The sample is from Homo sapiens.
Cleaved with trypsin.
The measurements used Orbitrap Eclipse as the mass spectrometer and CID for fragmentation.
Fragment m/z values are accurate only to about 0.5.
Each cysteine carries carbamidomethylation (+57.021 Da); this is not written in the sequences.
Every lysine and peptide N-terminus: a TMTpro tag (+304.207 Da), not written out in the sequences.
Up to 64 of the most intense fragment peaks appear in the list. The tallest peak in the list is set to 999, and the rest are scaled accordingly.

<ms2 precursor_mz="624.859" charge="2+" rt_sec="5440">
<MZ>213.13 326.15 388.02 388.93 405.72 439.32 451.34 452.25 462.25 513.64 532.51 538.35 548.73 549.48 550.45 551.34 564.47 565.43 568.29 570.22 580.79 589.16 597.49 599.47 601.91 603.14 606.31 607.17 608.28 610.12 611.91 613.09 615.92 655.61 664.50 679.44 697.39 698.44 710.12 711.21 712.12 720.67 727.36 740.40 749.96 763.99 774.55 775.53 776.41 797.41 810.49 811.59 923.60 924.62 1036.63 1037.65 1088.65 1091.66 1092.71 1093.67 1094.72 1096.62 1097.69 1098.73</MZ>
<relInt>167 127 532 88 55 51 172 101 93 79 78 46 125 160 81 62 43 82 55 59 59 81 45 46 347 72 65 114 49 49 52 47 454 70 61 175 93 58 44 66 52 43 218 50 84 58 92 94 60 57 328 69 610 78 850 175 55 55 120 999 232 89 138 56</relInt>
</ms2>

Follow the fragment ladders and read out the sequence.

Converting the precursor at m/z 624.859 (2+) to neutral mass gives 1247.703 Da.

The y-ion series, read from the C-terminus, with a start of 19.018 (water plus a proton):
y2 213.13: +194.11 = a mass that would fit G + H, or P + P
y3 326.15: +113.02 = L/I
y4 439.32: +113.17 = L/I
y? 797.41: +358.09 = residues not identified by this step
Spacing between the final y ion and MH+: 451.30 = F with the terminal +304.21

b ions: N-terminus first, starting mass one proton (1.007):
b2 565.43: +564.42 = a mass that would fit E + M, or F + L/I, or L/I + M(+15.99), or P + Y, after taking off the terminal +304.21
b3 679.44: +114.01 = N
b4 810.49: +131.05 = M
b5 923.60: +113.11 = L/I
b6 1036.63: +113.03 = L/I
b7 1093.67: +57.04 = G
Taking water and the last b ion from MH+ leaves 137.03 = H

From b 565.43, y 797.41 and the neutral mass: 113.12 = L/I

The matched sequence, FINMLLGH, has a theoretical mass of 1247.702 Da. The ladders do not distinguish L from I.

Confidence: 99%
Fragment ions:
- 1093.67: b7
- 1036.63: b6
- 923.60: b5
- 615.92: precursor-H2O++
- 810.49: b4
- 1094.72: b7 iso1
- 1037.65: b6 iso1
- 679.44: b3
- 213.13: y2
- 326.15: y3
- 565.43: b2
- 924.62: b5 iso1
- 811.59: b4 iso1
- 797.41: y7
- 439.32: y4